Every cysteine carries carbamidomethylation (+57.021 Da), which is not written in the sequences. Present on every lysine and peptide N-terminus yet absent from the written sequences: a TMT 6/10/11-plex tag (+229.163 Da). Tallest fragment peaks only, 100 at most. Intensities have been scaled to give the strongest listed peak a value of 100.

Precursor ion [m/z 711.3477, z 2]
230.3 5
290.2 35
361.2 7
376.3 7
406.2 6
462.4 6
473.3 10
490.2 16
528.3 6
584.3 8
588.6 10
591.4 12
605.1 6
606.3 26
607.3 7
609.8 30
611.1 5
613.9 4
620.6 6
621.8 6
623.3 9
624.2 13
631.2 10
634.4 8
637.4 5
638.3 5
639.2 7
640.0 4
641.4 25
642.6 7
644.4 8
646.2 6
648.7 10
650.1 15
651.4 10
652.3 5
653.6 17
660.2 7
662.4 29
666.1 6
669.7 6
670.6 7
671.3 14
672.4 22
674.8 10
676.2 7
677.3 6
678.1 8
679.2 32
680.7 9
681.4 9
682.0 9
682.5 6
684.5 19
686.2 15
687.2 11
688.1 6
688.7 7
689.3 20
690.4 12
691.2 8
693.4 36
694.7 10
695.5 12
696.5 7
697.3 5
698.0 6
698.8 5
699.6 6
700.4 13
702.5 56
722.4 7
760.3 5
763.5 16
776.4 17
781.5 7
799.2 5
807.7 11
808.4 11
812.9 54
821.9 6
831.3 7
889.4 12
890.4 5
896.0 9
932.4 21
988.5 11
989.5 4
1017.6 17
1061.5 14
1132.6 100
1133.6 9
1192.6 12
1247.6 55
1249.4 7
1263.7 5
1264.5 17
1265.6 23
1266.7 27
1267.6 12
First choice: METANLQDDR, 99%
Modified residues: only the fixed ones
Elemental formula: C54[13C]4H97N16[15N]O22S
Mass error: -0.8 ppm
Explained intensity: 33%
Bonds covered: 9 of 9
Source protein: PHD finger protein 3 (Phf3, B2RQG2)
Protein's organism: Mus musculus
Stretches of unproven order: none
Peaks accounted for:
- y2, 290.2
- b1, 361.2
- a2, 462.4
- b2, 490.2
- b3, 591.4
- a4, 634.4
- b4-H2O, 644.4
- b4, 662.4
- precursor-H2O²⁺, 702.5
- y6, 760.3
- b5, 776.4
- y7, 831.3
- b6, 889.4
- b6 iso1, 890.4
- y8, 932.4
- b7, 1017.6
- y9, 1061.5
- b8, 1132.6
- b8 iso1, 1133.6
- b9, 1247.6

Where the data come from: The sample was taken from Mus musculus. Enzyme: trypsin. Peptides were fragmented with CID and the spectra were recorded on Orbitrap Eclipse. The fragment scans are low resolution (about ±0.5 m/z).